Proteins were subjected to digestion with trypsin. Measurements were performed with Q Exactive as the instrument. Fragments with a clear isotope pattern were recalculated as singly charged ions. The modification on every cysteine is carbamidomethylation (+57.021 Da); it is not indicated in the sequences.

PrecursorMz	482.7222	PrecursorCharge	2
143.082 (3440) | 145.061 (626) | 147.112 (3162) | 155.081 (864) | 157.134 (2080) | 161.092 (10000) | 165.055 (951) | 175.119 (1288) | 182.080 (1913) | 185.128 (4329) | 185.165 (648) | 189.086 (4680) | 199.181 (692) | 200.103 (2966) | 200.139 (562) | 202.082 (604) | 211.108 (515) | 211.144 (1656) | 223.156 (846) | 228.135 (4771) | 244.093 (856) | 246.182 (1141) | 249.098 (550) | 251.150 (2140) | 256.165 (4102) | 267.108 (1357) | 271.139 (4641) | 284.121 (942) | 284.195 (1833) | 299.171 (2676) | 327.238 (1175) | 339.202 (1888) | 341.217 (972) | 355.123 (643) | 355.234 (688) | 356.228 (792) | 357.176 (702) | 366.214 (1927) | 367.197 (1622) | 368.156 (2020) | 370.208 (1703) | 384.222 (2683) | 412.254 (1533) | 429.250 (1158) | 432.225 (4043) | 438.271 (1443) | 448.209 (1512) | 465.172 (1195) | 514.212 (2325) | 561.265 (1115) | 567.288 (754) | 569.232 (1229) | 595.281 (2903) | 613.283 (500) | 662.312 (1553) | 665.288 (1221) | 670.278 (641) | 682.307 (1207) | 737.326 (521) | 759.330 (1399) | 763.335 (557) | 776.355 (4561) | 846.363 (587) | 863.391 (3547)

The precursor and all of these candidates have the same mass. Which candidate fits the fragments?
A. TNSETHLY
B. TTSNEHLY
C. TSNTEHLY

C = TSNTEHLY.

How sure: 0.99
Matched peaks:
m/z 161.092: a2
m/z 182.080: y1
m/z 189.086: b2
m/z 368.156: internal-TEH
m/z 432.225: y3
m/z 561.265: y4
m/z 662.312: y5
m/z 670.278: b6
m/z 759.330: y6-NH3
m/z 776.355: y6
m/z 846.363: y7-NH3
m/z 863.391: y7